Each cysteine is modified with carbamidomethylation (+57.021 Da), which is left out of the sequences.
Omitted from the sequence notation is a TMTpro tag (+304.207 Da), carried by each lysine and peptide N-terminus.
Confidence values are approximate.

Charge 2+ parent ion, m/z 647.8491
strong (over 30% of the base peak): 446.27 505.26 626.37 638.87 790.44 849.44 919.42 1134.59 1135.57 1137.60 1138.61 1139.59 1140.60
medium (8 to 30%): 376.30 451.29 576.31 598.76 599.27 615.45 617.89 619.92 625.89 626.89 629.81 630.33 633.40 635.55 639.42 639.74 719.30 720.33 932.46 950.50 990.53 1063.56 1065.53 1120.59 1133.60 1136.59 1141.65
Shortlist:
  AEAGSETLGR	99%
Modifications: only the fixed ones | Chemical formula: C47[13C]7H92N14[15N]2O20 | Mass error: -1.0 ppm | Cleavages seen: 9 of 9 | From protein: Protein TASOR 2 (TASOR2, Q5VWN6) | Residues: 1803-1812 | Protein's organism: Homo sapiens | Measured neutral mass: 1293.684 Da | Stretches of unproven order: none
Fragment annotation:
* 638.87 = p-H2O 2+
* 790.44 = y8
* 505.26 = b2
* 919.42 = y9
* 446.27 = y4
* 849.44 = b6
* 376.30 = b1
* 1120.59 = b9
* 576.31 = b3
* 1063.56 = b8
* 633.40 = b4
* 720.33 = b5
* 932.46 = b7-H2O
* 950.50 = b7
* 615.45 = b4-H2O
* 719.30 = y7

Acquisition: The biological source of the sample is Homo sapiens. Enzyme: trypsin. The technique used to fragment the peptides was CID. Fragment masses are of low resolution, good to about 0.5 m/z.